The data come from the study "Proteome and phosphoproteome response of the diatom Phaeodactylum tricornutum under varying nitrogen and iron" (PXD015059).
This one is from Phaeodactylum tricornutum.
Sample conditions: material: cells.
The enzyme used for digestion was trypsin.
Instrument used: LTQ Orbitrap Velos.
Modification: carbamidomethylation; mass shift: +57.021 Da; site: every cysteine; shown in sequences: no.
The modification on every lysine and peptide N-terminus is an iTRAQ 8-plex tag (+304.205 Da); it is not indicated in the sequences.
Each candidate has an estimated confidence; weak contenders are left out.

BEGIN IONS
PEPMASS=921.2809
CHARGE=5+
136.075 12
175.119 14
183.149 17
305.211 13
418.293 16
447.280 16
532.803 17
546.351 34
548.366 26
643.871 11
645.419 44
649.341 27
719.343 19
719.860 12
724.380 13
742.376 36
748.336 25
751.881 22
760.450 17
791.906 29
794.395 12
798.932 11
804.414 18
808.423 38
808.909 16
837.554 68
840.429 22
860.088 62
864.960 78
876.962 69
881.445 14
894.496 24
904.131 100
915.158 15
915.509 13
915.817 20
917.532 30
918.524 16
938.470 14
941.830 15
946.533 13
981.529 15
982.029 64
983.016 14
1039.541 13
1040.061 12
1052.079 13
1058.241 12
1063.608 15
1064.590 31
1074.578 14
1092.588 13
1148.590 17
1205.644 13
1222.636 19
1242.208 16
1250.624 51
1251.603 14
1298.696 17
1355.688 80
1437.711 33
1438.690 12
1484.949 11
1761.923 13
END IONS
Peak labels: 175.119 -> y1+, 305.211 -> tag ion, 447.280 -> b2+, 546.351 -> b3+, 645.419 -> b4+, 649.341 -> y8++, 742.376 -> y10++, 791.906 -> y11++, 876.962 -> y13++, 904.131 -> y21+++, 917.532 -> b7+, 941.830 -> y22+++, 981.529 -> y5-NH3+, 982.029 -> y15++, 1039.541 -> y16++, 1064.590 -> b8+, 1148.590 -> y17++, 1222.636 -> y7-H2O+, 1250.624 -> y19++, 1355.688 -> y21++, 1437.711 -> b11+, 1761.923 -> b15-H2O+
ID: AAVVTGNFEEDIGATLPLGFW[+31.9898]DPLGLVADGNQEKFDR [possible, 40%]
Measured neutral mass: 4601.368 Da